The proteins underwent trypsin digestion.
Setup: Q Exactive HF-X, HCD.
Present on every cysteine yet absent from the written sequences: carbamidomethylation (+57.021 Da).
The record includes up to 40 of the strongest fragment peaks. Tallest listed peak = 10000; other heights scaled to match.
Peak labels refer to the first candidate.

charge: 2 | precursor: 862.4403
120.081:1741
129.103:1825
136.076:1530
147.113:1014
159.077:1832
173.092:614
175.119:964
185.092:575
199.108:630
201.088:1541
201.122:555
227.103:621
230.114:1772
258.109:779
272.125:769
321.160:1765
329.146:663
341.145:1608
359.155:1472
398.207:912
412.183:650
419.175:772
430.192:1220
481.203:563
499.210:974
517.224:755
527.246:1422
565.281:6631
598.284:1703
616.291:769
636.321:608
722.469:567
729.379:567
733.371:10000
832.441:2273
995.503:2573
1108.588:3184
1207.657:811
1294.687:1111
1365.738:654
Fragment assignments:
147.113: y1 +K
1294.687: y11
1365.738: y12 +A
159.077: b2 +TG
230.114: b3 +A
359.155: b4 +E
430.192: b5 +A
129.103: y1-H2O
341.145: b4-H2O
412.183: b5-H2O
258.109: GAE internal
272.125: AEA internal
329.146: GAEA internal
120.081: imm F
136.076: imm Y
Peptide call: TGAEATVIYVPAPFCK
Chance of being right: 0.90
Chemical formula: C79H122N18O23S
Error: +0.6 ppm
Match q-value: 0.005